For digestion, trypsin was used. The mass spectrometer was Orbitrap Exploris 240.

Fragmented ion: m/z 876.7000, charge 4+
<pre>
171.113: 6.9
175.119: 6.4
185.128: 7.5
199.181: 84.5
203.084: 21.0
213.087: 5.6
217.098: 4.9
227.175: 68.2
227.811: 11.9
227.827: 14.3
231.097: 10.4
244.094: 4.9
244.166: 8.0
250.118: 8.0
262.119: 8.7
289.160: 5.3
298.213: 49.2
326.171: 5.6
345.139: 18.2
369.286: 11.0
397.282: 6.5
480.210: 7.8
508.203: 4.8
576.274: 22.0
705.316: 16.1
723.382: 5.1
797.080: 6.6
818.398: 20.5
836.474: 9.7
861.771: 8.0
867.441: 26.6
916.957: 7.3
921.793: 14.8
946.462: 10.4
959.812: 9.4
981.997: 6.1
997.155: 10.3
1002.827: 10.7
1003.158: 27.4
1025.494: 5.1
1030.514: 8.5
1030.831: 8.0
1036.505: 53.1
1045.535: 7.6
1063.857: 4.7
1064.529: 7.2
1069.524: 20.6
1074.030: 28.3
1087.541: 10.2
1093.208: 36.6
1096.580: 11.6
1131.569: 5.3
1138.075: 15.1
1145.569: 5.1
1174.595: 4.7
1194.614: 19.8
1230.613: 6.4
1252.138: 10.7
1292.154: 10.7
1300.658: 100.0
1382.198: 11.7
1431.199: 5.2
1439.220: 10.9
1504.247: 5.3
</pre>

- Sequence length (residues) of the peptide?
  30 residues in total.

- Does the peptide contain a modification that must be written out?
  No.

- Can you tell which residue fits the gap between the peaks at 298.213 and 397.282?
  Observed 99.069, residue mass 99.068, matched to valine (V).

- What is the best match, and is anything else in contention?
  LLAVTENYPDLKANEQFRDLQVQLEGTENR, confident, 99%

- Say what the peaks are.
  {"int. AV": 171.113, "y1+": 175.119, "int. LA": 185.128, "a2+": 199.181, "int. PD": 213.087, "b2+": 227.175, "int. TE": 231.097, "int. EN": 244.094, "y2+": 289.160, "b3+": 298.213, "int. PDL": 326.171, "int. TEN": 345.139, "a4+": 369.286, "b4+": 397.282, "int. TENY": 508.203, "y5+": 576.274, "y6+": 705.316, "y7+": 818.398, "y22+++": 867.441, "y15++": 916.957, "y23+++": 921.793, "y8+": 946.462, "y24+++": 959.812, "y25+++": 1002.827, "y25+++ 13C": 1003.158, "y26+++": 1036.505, "y9+": 1045.535, "y27+++": 1069.524, "y18++": 1074.030, "y28+++": 1093.208, "y19++": 1138.075, "y20++": 1194.614, "y21++": 1252.138, "y22-NH3++": 1292.154, "y22++": 1300.658, "y23++": 1382.198, "y24++": 1439.220}

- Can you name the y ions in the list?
  y1, y2, y5, y6, y7, y8, y9, y15, y18, y19, y20, y21, y22, y23, y24, y25, y26, y27 and y28.